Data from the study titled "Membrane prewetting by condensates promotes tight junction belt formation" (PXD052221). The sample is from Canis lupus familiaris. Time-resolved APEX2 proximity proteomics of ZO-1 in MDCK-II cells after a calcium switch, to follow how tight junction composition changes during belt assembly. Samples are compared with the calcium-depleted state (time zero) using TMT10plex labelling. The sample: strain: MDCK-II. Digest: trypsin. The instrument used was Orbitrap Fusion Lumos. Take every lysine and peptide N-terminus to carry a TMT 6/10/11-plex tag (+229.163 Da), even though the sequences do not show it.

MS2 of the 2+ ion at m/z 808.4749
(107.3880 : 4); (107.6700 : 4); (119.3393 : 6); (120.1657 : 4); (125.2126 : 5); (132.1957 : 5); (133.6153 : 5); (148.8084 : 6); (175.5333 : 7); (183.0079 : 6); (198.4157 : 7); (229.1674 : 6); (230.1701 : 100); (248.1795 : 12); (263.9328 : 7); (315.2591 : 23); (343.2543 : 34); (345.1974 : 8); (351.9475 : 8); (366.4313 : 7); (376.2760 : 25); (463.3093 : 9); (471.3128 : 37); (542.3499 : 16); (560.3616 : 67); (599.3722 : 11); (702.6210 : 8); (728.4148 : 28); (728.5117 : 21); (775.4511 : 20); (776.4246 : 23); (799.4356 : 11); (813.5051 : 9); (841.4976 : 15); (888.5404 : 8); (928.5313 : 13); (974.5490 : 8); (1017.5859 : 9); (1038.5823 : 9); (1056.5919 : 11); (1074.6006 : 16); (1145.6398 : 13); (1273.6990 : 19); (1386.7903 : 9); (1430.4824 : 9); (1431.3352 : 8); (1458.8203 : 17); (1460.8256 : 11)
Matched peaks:
230.1701 → whole tag
315.2591 → a1
343.2543 → b1
376.2760 → y1
463.3093 → y2
471.3128 → b2
542.3499 → b3
560.3616 → y3
599.3722 → b4
728.4148 → b5
775.4511 → y5
813.5051 → a6
841.4976 → b6
888.5404 → y6
928.5313 → b7
1017.5859 → y7
1038.5823 → b8-H2O
1056.5919 → b8
1074.6006 → y8
1145.6398 → y9
1273.6990 → y10
Proposed sequence: IQAGEISQPSK (99%)
Mods: only the fixed ones | Monoisotopic mass: 1614.9347 Da | Error: +0.4 ppm | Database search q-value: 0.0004 | Neutral mass: 1614.935 Da